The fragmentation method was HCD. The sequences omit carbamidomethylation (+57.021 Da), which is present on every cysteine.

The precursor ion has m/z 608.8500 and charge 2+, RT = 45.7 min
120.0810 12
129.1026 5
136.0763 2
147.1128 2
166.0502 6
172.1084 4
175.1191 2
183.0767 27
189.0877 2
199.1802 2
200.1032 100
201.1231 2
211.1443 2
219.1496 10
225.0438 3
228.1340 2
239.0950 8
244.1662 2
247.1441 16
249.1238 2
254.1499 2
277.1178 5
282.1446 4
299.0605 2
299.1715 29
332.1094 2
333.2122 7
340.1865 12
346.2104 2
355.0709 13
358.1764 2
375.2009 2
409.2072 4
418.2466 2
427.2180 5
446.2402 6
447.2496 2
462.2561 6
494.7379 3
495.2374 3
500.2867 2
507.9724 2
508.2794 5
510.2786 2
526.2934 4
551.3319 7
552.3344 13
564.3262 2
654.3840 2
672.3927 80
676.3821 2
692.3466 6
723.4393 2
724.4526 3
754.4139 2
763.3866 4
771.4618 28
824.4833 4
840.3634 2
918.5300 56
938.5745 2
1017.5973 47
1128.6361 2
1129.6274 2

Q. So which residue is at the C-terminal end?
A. Lysine (K)

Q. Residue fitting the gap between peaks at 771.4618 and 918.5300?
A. The spacing of 147.0682 matches phenylalanine (F), whose residue mass is 147.0684.

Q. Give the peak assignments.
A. 147.1128 is y1 +K; 333.2122 is y3 +SV; 462.2561 is y4 +E; 672.3927 is y6 +PL; 771.4618 is y7 +V; 918.5300 is y8 +F; 1017.5973 is y9 +V; 200.1032 is b2 +AQ; 299.1715 is b3 +V; 446.2402 is b4 +F; 129.1026 is y1-H2O; 654.3840 is y6-H2O; 1128.6361 is y10-NH3; 564.3262 is y10-H2O(2+); 183.0767 is b2-NH3; 282.1446 is b3-NH3; 172.1084 is a2; 418.2466 is a4; 211.1443 is internal PL; 219.1496 is internal VF-CO; 228.1340 is internal QV; 247.1441 is internal VF; 340.1865 is internal PLE; 346.2104 is internal VFV; 375.2009 is internal QVF; 427.2180 is internal PLES; 120.0810 is immonium F

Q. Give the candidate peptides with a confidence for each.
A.
* AQVFVPLESVK (0.99)

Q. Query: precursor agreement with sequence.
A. A theoretical m/z of 608.8504 puts the error at -0.7 ppm.